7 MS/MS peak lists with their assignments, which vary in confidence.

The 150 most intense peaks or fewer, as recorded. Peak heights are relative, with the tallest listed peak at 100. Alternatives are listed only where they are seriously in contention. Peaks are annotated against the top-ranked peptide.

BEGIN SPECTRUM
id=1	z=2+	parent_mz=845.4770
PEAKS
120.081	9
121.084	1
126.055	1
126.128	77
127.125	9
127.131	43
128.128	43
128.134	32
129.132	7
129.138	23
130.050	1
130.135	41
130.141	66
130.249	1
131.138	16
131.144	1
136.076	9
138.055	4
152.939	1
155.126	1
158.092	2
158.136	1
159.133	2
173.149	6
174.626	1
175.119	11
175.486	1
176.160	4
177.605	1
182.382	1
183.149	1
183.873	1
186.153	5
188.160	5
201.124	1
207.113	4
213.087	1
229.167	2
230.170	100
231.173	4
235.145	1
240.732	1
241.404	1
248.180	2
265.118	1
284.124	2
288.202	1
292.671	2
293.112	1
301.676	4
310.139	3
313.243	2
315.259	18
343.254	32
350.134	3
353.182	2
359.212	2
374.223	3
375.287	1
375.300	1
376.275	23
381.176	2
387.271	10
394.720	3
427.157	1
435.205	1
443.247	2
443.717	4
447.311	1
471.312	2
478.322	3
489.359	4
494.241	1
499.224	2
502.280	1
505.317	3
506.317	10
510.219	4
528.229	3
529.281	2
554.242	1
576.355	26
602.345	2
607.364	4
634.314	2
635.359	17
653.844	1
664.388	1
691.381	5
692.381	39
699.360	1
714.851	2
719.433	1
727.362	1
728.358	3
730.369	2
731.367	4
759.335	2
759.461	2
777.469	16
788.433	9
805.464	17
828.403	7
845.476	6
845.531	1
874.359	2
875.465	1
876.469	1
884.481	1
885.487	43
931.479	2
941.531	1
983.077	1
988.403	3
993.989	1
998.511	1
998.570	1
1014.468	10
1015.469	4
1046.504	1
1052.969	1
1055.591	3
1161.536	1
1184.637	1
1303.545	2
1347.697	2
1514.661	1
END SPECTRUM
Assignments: 120.081: immonium F; 121.084: immonium F isotope; 126.128: reporter ion; 127.125: reporter ion; 127.131: reporter ion; 128.128: reporter ion; 128.134: reporter ion; 129.132: reporter ion; 129.138: reporter ion; 130.135: reporter ion; 130.141: reporter ion; 131.138: reporter ion; 131.144: reporter ion; 230.170: tag ion; 231.173: tag ion isotope; 284.124: PDA internal; 310.139: PPD internal; 376.275: y(1); 381.176: PPDA internal; 394.720: y(5)++; 443.247: y(6)++; 505.317: y(2); 506.317: y(2) isotope; 510.219: PPDAE internal; 576.355: y(3); 691.381: y(4); 692.381: y(4) isotope; 788.433: y(5); 885.487: y(6); 998.570: y(7); 1055.591: y(8); 1184.637: y(9)
Top hit: [TMT6plex]-QFEGLPPDAEK[TMT6plex] at M+1
Assignment confidence: moderate, 75%
Other possibilities: [TMT6plex]-Q[Deamidated]FEGLPPDAEK[TMT6plex] - very weak, 15%
Deamidation and a 13C precursor both add about 1 Da.

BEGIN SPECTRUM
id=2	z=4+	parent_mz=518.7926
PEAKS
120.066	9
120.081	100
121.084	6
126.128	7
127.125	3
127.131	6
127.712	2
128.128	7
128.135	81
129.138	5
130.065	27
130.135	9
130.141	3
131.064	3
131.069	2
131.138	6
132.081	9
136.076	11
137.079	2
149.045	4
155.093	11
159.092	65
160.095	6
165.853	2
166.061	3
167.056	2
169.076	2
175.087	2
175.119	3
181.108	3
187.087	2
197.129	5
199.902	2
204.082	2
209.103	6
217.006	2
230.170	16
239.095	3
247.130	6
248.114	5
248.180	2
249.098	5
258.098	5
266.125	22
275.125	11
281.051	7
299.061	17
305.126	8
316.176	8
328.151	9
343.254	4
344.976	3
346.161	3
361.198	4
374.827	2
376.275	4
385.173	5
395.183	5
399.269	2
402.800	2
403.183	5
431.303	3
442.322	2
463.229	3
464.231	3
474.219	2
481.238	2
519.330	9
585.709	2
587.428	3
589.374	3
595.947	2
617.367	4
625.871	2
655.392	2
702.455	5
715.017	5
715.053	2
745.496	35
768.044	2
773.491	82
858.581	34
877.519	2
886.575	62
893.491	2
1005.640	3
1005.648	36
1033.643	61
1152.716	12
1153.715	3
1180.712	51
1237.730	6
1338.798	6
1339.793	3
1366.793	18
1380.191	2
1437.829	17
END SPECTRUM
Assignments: 120.066: y(1); 120.081: immonium F; 121.084: immonium F isotope; 126.128: reporter ion; 127.125: reporter ion; 127.131: reporter ion; 128.128: reporter ion; 128.135: reporter ion; 129.138: reporter ion; 130.135: reporter ion; 130.141: reporter ion; 131.138: reporter ion; 159.092: immonium W; 160.095: immonium W isotope; 181.108: AH-CO internal; 209.103: AH internal; 230.170: tag ion; 247.130: HH-CO internal; 266.125: HQ internal; 275.125: HH internal; 346.161: AHH internal; 395.183: WAH internal; 403.183: HHQ internal; 474.219: AHHQ internal; 481.238: y(4)-NH3; 587.428: b(1); 745.496: a(3); 773.491: b(3); 858.581: a(4); 886.575: b(4); 1005.648: a(5); 1033.643: b(5); 1152.716: a(6); 1153.715: a(6) isotope; 1180.712: b(6); 1338.798: a(7); 1339.793: a(7) isotope; 1366.793: b(7); 1437.829: b(8)
Top hit: [TMT6plex]-K[TMT6plex]GELFFWAHHQLT
Assignment confidence: very strong, 99%
Modified residues: a TMT 6/10/11-plex tag on the N-terminus and a TMT 6/10/11-plex tag on K1
Calculated monoisotopic mass: 2071.1409 Da
Matched intensity: 76%
Bond coverage: 8 of 12
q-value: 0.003
Termini: one end was not made by the enzyme

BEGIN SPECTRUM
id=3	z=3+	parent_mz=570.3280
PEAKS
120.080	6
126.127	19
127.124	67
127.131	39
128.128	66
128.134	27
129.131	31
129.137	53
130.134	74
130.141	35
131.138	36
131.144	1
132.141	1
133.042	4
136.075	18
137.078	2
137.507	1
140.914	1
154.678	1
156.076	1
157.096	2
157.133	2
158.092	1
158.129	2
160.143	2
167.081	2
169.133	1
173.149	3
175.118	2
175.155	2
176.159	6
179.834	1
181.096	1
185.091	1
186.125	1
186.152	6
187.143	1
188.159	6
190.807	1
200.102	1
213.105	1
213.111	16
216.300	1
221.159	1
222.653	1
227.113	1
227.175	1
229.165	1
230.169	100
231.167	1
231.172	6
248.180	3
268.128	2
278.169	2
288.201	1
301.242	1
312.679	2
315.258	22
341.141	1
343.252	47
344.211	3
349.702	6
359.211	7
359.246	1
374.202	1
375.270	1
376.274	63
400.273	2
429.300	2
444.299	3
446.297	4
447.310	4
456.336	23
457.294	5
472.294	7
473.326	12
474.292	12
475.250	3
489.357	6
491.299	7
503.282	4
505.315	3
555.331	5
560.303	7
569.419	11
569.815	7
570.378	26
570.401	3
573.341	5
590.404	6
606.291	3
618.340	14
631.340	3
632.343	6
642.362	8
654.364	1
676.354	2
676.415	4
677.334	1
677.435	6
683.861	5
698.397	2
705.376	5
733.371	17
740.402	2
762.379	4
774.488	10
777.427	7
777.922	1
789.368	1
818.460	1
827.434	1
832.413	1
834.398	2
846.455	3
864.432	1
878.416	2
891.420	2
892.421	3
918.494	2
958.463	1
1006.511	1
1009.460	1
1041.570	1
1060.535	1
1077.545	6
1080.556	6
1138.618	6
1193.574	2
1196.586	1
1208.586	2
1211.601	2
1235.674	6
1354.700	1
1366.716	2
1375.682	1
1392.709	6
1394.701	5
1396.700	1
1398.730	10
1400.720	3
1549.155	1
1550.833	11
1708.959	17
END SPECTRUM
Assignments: 126.127: reporter ion; 127.124: reporter ion; 127.131: reporter ion; 128.128: reporter ion; 128.134: reporter ion; 129.131: reporter ion; 129.137: reporter ion; 130.134: reporter ion; 130.141: reporter ion; 131.138: reporter ion; 131.144: reporter ion; 132.141: reporter ion isotope; 230.169: tag ion; 231.172: tag ion isotope; 315.258: a(1); 343.252: b(1); 359.246: y(1)-NH3; 376.274: y(1); 429.300: y(2)-H2O; 446.297: a(2); 447.310: y(2); 474.292: b(2); 618.340: y(9)++; 676.415: y(4); 683.861: y(10)++; 827.434: y(5); 1041.570: y(7); 1138.618: y(8); 1235.674: y(9); 1366.716: y(10); 1708.959: parent
Top hit: [TMT6plex]-LMPPTIETQAK[TMT6plex] + a sodium ion in place of a proton (+21.982 Da) (site open)
Assignment confidence: strong, 90%

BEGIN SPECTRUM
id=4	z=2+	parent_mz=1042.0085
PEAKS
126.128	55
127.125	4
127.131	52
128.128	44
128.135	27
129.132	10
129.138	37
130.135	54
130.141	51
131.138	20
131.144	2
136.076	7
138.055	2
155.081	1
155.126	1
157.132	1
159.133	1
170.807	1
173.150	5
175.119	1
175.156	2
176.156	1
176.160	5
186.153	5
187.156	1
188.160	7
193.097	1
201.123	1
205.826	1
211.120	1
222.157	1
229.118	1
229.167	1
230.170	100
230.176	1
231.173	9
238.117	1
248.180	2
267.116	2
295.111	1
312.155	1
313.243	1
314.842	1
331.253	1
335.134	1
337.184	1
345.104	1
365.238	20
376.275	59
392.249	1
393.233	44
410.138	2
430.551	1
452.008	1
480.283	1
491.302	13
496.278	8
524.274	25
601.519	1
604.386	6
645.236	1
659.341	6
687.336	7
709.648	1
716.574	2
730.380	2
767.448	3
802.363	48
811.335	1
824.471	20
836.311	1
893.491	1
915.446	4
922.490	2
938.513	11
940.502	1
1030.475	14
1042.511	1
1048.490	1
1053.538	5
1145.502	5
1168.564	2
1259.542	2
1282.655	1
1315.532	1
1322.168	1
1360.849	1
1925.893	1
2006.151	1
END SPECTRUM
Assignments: 126.128: reporter ion; 127.125: reporter ion; 127.131: reporter ion; 128.128: reporter ion; 128.135: reporter ion; 129.132: reporter ion; 129.138: reporter ion; 130.135: reporter ion; 130.141: reporter ion; 131.138: reporter ion; 131.144: reporter ion; 136.076: immonium Y; 201.123: DI-CO internal; 229.118: DI internal; 230.170: tag ion; 231.173: tag ion isotope; 267.116: MY-CO internal; 295.111: MY internal; 335.134: NGY internal; 345.104: DN[Deamidated]N internal; 365.238: a(1); 376.275: y(1); 393.233: b(1); 410.138: MYD internal; 491.302: y(2); 496.278: a(2); 524.274: b(2); 604.386: y(3); 659.341: a(3); 687.336: b(3); 767.448: y(4); 802.363: b(4); 824.471: y(5); 915.446: b(5); 938.513: y(6); 1030.475: b(6); 1053.538: y(7); 1145.502: b(7); 1168.564: y(8); 1259.542: b(8)
Top hit: [TMT6plex]-YMYDIDN[Deamidated]NGYLDK[TMT6plex]
Assignment confidence: very strong, 98%
Modified residues: a TMT 6/10/11-plex tag on the N-terminus, deamidation on N7 and a TMT 6/10/11-plex tag on K13
Calculated monoisotopic mass: 2082.0022 Da
Matched intensity: 92%
Bond coverage: 12 of 12

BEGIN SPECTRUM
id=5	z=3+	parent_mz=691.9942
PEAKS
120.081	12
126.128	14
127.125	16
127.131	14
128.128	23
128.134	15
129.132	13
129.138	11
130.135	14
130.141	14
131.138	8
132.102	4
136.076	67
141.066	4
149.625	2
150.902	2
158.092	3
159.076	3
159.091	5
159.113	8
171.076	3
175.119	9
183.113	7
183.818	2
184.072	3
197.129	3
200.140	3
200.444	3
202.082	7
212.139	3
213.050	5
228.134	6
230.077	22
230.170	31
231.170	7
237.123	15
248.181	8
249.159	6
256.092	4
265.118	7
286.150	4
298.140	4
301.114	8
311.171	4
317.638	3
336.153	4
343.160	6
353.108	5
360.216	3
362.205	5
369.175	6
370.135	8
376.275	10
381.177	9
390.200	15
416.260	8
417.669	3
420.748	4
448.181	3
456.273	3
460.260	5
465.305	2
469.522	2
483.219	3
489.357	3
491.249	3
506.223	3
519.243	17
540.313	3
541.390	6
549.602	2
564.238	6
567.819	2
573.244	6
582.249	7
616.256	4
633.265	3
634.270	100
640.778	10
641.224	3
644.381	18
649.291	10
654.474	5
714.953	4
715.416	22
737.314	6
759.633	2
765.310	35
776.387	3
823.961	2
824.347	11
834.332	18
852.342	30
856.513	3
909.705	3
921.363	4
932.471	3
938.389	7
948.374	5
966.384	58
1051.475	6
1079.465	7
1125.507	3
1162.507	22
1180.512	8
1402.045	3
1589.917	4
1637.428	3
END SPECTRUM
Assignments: 126.128: reporter ion; 127.125: reporter ion; 127.131: reporter ion; 128.128: reporter ion; 128.134: reporter ion; 129.132: reporter ion; 129.138: reporter ion; 130.135: reporter ion; 130.141: reporter ion; 131.138: reporter ion; 132.102: y(1); 136.076: immonium Y; 141.066: AS-H2O internal; 159.076: AS internal; 184.072: SN-H2O internal; 200.140: NL-CO internal; 202.082: SN internal; 228.134: NL internal; 230.077: ND internal; 230.170: tag ion; 231.170: y(2); 237.123: TY-CO internal; 265.118: TY internal; 301.114: NDA internal; 343.160: LND internal; 362.205: a(1); 390.200: b(1); 491.249: a(2); 506.223: YLND internal; 519.243: b(2); 616.256: b(3)-H2O; 634.270: b(3); 737.314: a(4); 765.310: b(4); 824.347: a(5); 834.332: b(5)-H2O; 852.342: b(5); 938.389: a(6); 948.374: b(6)-H2O; 966.384: b(6); 1051.475: a(7); 1079.465: b(7); 1162.507: b(8)-H2O; 1180.512: b(8)
Top hit: [TMT6plex]-C[Carbamidomethyl]EDMSNLTYLNDASVL
Assignment confidence: very strong, 99%
Modified residues: a TMT 6/10/11-plex tag on the N-terminus and carbamidomethylation on C1
Calculated monoisotopic mass: 2072.9597 Da
Matched intensity: 68%
Bond coverage: 10 of 15
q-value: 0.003
Termini: one end was not made by the enzyme

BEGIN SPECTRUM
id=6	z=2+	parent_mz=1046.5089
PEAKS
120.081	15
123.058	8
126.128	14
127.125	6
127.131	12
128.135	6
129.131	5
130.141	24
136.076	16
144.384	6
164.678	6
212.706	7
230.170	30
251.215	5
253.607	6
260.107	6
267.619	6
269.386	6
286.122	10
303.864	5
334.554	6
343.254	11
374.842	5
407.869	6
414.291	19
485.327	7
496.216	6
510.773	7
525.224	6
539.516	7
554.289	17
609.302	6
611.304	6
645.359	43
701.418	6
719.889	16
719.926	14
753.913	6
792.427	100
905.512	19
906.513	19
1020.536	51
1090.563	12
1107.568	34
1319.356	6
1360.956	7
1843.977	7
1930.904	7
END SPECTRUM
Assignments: 120.081: immonium F; 126.128: reporter ion; 127.125: reporter ion; 127.131: reporter ion; 128.135: reporter ion; 129.131: reporter ion; 130.141: reporter ion; 136.076: immonium Y; 230.170: tag ion; 260.107: GMA internal; 343.254: b(1); 414.291: b(2); 485.327: b(3); 645.359: b(4); 792.427: b(5); 905.512: b(6); 906.513: b(6) isotope; 1020.536: b(7); 1107.568: b(8)
Top hit: [TMT6plex]-LAAC[Carbamidomethyl]FLDSMATLGMAAYG
Assignment confidence: strong, 90%
Modified residues: a TMT 6/10/11-plex tag on the N-terminus and carbamidomethylation on C4
Calculated monoisotopic mass: 2091.0042 Da
Matched intensity: 67%
Bond coverage: 8 of 17
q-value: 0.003
Termini: one end was not made by the enzyme

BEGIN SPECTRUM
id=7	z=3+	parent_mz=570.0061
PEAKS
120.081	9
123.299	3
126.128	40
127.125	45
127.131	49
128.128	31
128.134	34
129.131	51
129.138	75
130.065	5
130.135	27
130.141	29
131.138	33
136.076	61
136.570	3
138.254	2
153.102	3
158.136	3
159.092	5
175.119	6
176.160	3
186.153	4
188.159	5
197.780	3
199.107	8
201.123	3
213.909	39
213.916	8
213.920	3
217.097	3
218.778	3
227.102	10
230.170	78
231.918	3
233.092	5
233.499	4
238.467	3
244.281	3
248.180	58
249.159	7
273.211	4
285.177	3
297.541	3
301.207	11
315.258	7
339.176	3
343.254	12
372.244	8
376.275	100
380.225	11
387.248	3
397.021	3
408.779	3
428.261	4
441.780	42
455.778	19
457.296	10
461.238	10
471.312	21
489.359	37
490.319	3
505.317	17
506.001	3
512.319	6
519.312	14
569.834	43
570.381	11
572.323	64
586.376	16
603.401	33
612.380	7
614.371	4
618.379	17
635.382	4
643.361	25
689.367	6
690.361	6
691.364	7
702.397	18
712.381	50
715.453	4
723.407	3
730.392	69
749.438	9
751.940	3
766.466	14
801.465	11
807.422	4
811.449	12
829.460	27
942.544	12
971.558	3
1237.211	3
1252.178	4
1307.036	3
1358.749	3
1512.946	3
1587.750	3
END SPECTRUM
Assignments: 126.128: reporter ion; 127.125: reporter ion; 127.131: reporter ion; 128.128: reporter ion; 128.134: reporter ion; 129.131: reporter ion; 129.138: reporter ion; 130.135: reporter ion; 130.141: reporter ion; 131.138: reporter ion; 136.076: immonium Y; 230.170: tag ion; 315.258: a(1); 343.254: b(1); 376.275: y(1); 457.296: b(2); 489.359: y(2); 572.323: b(3); 586.376: y(3)-NH3; 603.401: y(3); 643.361: b(4); 702.397: a(5); 712.381: b(5)-H2O; 730.392: b(5); 749.438: y(4)-NH3; 766.466: y(4); 801.465: a(6); 811.449: b(6)-H2O; 829.460: b(6); 942.544: b(7)
Top hit: [TMT6plex]-LNDASVLYNLK[TMT6plex]
Assignment confidence: very strong, 99%
Modified residues: a TMT 6/10/11-plex tag on the N-terminus and a TMT 6/10/11-plex tag on K11
Calculated monoisotopic mass: 1706.9973 Da
Matched intensity: 67%
Bond coverage: 10 of 10
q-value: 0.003
Termini: one end was not made by the enzyme

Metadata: The protease used was trypsin. Spectra were acquired on Q Exactive HF. Note that fragments of known charge are reported as if singly charged.